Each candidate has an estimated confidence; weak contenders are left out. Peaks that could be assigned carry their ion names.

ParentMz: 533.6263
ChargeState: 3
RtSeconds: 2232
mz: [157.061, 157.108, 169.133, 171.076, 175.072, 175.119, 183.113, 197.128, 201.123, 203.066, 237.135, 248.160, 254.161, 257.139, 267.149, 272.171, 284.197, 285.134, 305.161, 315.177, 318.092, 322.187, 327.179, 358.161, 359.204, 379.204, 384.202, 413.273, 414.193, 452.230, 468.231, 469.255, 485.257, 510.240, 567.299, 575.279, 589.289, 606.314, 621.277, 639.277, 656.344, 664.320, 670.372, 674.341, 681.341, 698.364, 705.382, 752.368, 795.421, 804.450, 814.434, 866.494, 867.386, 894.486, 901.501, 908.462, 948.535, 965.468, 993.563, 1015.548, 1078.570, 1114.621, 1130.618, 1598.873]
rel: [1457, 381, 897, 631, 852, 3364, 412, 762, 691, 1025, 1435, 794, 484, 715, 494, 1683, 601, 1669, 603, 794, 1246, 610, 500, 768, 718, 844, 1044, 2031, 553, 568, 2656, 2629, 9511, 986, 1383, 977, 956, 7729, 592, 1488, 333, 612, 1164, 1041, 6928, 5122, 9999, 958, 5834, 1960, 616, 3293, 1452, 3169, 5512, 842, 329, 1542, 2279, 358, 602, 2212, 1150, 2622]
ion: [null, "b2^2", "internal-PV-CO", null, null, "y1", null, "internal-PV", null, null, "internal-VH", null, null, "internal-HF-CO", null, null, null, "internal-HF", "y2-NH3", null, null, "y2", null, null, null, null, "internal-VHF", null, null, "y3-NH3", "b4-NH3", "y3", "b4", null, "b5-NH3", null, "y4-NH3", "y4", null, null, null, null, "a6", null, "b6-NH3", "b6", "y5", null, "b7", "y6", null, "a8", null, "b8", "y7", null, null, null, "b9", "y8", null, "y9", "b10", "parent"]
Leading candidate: RRGDVNPVVHFFR
How sure: very high, 99%
PTMs: none
Calculated mass: 1597.8590 Da
Explained intensity: 75%
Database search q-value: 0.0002
Order not fixed by the main ion series: G3-D4

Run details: Sample details: organism: Carassius carassius. Protease used: trypsin. Spectra from Q Exactive.